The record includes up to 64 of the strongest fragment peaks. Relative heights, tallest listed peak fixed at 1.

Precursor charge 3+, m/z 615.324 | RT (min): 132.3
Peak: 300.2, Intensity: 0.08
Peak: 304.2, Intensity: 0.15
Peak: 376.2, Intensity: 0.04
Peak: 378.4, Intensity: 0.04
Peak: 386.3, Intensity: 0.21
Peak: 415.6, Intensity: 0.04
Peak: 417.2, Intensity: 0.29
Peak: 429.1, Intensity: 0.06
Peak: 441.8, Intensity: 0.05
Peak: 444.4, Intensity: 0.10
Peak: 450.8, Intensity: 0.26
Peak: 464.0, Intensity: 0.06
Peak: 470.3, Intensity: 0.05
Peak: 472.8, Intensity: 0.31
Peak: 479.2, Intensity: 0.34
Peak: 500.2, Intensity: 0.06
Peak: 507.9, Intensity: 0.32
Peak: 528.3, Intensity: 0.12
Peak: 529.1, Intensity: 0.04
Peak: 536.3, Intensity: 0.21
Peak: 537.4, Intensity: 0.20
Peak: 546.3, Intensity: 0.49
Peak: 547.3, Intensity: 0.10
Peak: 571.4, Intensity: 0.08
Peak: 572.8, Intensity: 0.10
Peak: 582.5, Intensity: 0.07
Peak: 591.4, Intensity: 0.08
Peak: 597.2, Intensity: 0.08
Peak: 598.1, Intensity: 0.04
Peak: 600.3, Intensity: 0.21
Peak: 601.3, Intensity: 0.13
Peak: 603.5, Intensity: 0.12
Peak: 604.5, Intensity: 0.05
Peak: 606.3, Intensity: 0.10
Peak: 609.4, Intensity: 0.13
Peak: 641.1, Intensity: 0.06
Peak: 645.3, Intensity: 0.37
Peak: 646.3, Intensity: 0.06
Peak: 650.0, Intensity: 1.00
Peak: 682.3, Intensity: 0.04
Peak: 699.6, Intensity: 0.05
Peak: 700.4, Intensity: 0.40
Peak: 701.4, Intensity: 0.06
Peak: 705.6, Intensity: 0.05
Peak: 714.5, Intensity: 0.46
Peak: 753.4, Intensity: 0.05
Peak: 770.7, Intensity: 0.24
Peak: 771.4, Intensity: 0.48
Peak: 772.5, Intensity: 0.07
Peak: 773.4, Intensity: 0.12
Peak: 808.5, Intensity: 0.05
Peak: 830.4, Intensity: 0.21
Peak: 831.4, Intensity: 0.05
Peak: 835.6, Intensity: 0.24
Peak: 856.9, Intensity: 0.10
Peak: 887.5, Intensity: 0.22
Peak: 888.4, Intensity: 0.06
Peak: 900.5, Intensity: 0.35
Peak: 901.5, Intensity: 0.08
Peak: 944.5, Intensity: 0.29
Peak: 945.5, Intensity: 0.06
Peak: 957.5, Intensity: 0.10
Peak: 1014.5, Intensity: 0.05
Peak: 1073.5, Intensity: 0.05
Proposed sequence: [TMT6plex]-ELEVAEGGGQVELER
Conf.: 99%
Modified residues: a TMT 6/10/11-plex tag on the N-terminus | Calculated monoisotopic mass: 1842.9526 Da | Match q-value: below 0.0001 | Order taken from the database: E1-V4
Ion assignments: 304.2 = y_2 | 386.3 = b_5^2 | 417.2 = y_3 | 444.4 = y_8^2 or a_2 | 450.8 = b_6^2 | 470.3 = b_7-H2O^2 | 472.8 = y_9^2 | 479.2 = b_7^2 | 507.9 = b_8^2 | 528.3 = y_4-H2O or y_10-H2O^2 | 536.3 = b_9^2 | 546.3 = y_4 | 547.3 = y_4 13C | 572.8 = y_11^2 | 591.4 = b_10-H2O^2 | 600.3 = b_10^2 | 609.4 = prec-H2O^3 | 645.3 = y_5 | 646.3 = y_5 13C | 650.0 = b_11^2 | 700.4 = b_4 | 701.4 = b_4 13C | 714.5 = b_12^2 | 753.4 = b_5-H2O | 771.4 = b_5 | 772.5 = b_5 13C | 773.4 = y_6 | 830.4 = y_7 | 831.4 = y_7 13C | 835.6 = b_14^2 | 887.5 = y_8 | 888.4 = y_8 13C | 900.5 = b_6 | 901.5 = b_6 13C | 944.5 = y_9 | 945.5 = y_9 13C | 957.5 = b_7 | 1014.5 = b_8 | 1073.5 = y_10

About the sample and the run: Organism(s): Rattus norvegicus. The sample: strain: Han Wistar (RjHan:WI); time: 12 weeks on diet; diet: CDAA and CSAA animals mixed in one TMT plex. enzyme=trypsin. The peptide ions were fragmented by CID; the mass spectrometer was Orbitrap Fusion Lumos. Low-resolution MS/MS; allow 0.5 m/z on fragment masses.